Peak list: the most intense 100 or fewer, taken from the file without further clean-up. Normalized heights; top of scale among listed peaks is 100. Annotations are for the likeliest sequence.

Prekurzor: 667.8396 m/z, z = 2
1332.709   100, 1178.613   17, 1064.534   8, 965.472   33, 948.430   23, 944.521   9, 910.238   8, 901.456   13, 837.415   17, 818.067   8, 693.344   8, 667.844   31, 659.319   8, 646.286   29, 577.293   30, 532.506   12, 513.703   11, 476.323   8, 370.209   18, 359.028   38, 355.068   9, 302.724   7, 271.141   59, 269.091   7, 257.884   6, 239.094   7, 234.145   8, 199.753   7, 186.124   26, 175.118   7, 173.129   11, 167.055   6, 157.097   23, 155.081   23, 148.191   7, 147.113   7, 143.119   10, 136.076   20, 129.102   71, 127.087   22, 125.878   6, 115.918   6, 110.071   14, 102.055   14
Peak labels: y1+ +K (147.113); y2+ +S (234.145); y6+ (577.293); y8+ +M(ox)I (837.415); y9+ +Q (965.472); y10+ +V (1064.534); b2+ +GV (157.097); b3+ +N (271.141); b4+ +V (370.209); a2+ (129.102); precursor++ (667.844)
Peptide call: GVNVQM(ox)ISQGASK (confidence 0.99)
Mods: oxidation on M6 | Chemical formula: C54H95N17O20S | Theoretical neutral mass: 1333.6660 Da | Matched intensity: 37%

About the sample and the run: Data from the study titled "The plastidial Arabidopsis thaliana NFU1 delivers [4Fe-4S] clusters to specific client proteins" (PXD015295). The sample was prepared from Arabidopsis thaliana. Digestion protease: trypsin. Instrument used: Q Exactive. Multiply charged fragments may be listed at their singly charged m/z, since the data were charge-deconvoluted.